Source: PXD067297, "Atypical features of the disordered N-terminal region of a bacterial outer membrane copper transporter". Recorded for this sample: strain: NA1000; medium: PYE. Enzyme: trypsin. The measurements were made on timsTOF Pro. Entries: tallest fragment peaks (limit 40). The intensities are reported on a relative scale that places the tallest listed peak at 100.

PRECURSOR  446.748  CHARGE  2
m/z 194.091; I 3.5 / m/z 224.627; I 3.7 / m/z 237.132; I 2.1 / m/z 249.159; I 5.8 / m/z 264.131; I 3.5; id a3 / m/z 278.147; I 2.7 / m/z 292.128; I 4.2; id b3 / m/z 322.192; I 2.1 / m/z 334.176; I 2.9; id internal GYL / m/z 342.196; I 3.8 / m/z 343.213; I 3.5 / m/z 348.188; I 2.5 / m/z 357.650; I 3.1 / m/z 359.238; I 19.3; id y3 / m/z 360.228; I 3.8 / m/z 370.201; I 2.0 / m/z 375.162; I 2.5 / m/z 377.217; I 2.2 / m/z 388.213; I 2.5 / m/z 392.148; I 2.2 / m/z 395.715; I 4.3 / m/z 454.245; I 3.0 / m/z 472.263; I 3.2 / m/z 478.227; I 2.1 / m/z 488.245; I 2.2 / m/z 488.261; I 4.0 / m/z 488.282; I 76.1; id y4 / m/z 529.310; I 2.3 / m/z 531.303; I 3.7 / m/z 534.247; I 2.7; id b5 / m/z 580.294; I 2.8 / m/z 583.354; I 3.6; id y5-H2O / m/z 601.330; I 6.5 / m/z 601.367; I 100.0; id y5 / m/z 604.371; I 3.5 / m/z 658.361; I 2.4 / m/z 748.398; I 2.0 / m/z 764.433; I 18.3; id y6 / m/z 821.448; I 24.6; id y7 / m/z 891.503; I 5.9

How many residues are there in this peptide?
It has 8 residues.

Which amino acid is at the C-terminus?
Residue: arginine (R).

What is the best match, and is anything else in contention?
1) AGYLEIAR, 0.99